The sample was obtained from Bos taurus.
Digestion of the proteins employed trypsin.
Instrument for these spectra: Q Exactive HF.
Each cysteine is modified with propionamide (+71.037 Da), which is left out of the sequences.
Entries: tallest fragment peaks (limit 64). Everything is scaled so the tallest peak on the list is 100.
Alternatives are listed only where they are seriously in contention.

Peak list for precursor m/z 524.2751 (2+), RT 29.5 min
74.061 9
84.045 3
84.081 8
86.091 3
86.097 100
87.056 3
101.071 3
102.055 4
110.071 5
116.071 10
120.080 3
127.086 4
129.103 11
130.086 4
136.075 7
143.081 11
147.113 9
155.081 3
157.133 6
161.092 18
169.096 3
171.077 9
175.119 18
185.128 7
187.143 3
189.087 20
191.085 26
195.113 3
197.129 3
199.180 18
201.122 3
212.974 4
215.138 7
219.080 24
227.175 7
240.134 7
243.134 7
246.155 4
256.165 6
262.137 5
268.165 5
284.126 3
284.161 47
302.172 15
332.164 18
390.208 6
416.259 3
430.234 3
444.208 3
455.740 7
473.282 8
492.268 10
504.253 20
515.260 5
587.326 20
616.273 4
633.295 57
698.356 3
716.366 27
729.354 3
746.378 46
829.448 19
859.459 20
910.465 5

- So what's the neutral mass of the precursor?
  Neutral mass = 2 × (m/z − 1.00728) = 1046.536 Da.

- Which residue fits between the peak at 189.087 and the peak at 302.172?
  Spacing 113.085 -> leucine or isoleucine (L/I), residue mass 113.084.

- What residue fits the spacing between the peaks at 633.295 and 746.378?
  Taking the difference yields 113.083, in agreement with leucine or isoleucine (L/I), residue mass 113.084.

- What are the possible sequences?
  STLLENSQR
Probability: 0.99

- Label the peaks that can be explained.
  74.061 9 immonium T
84.045 3 immonium E-H2O
84.081 8 ?
86.091 3 ?
86.097 100 immonium L/I
87.056 3 immonium N
101.071 3 immonium Q
102.055 4 immonium E
110.071 5 ?
116.071 10 ?
120.080 3 ?
127.086 4 ?
129.103 11 ?
130.086 4 ?
136.075 7 ?
143.081 11 ?
147.113 9 ?
155.081 3 ?
157.133 6 ?
161.092 18 a2
169.096 3 ?
171.077 9 b2-H2O
175.119 18 y1
185.128 7 ?
187.143 3 internal-TL-CO
189.087 20 b2
191.085 26 ?
195.113 3 ?
197.129 3 internal-TL-H2O
199.180 18 internal-LL-CO
201.122 3 ?
212.974 4 ?
215.138 7 internal-TL
219.080 24 ?
227.175 7 internal-LL
240.134 7 ?
243.134 7 internal-LE
246.155 4 ?
256.165 6 ?
262.137 5 ?
268.165 5 ?
284.126 3 ?
284.161 47 b3-H2O
302.172 15 b3
332.164 18 ?
390.208 6 y3
416.259 3 ?
430.234 3 y7²⁺
444.208 3 internal-LENS
455.740 7 ?
473.282 8 ?
492.268 10 ?
504.253 20 y4
515.260 5 ?
587.326 20 ?
616.273 4 y5-NH3
633.295 57 y5
698.356 3 ?
716.366 27 ?
729.354 3 y6-NH3
746.378 46 y6
829.448 19 ?
859.459 20 y7
910.465 5 ?

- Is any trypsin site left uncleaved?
  Zero missed sites.

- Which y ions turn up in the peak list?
  y1, y3, y4, y5, y6 and y7.

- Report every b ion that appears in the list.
  b2 and b3.